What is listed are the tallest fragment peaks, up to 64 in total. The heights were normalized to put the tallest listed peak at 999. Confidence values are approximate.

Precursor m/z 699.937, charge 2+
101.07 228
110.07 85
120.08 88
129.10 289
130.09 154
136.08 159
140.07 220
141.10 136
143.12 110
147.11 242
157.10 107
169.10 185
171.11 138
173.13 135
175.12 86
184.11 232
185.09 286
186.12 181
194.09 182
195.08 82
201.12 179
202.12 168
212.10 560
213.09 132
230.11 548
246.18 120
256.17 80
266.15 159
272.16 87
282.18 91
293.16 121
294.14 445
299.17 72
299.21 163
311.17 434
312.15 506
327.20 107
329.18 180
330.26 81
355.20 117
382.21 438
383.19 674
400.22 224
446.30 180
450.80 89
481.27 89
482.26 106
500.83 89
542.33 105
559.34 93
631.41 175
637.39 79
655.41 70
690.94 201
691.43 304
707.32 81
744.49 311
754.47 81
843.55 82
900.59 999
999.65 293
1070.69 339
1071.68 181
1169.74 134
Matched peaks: 147.11 [y1]; 246.18 [y2]; 446.30 [y4]; 631.41 [y5]; 744.49 [y6]; 843.55 [y7]; 900.59 [y8]; 450.80 [y8²⁺]; 999.65 [y9]; 1070.69 [y10]; 1169.74 [y11]; 230.11 [b2]; 329.18 [b3]; 400.22 [b4]; 129.10 [y1-H2O]; 130.09 [y1-NH3]; 212.10 [b2-H2O]; 213.09 [b2-NH3]; 311.17 [b3-H2O]; 312.15 [b3-NH3]; 382.21 [b4-H2O]; 383.19 [b4-NH3]; 481.27 [b5-H2O]; 482.26 [b5-NH3]; 101.07 [a1]; 202.12 [a2]; 690.94 [p-H2O²⁺]; 691.43 [p-NH3²⁺]; 143.12 [int VA-CO]; 157.10 [int VG]; 171.11 [int VA]; 173.13 [int TV-CO]; 201.12 [int TV]; 256.17 [int VGV]; 272.16 [int TVA]; 299.21 [int IK[+57.0215]]; 327.20 [int VAVG]
Sequence: QTVAVGVIK[+57.0215]SIVK
Estimated confidence: probable
Formula: C63H115N17O18; Matched intensity: 71%; Backbone bonds with an ion: 10 of 12; Order not fixed by the main ion series: Q1-T2, S10-I11

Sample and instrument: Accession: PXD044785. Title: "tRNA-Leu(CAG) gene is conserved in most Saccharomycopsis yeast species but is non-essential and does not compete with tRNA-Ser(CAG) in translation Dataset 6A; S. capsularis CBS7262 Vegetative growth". The biological material was derived from Saccharomycopsis capsularis. Experimental condition: strain: CBS7262; material: cells; time: vegetative growth, 3 days; medium: YPD agar. For digestion, trypsin was used. Fragmentation was carried out by HCD, with Q Exactive as the instrument.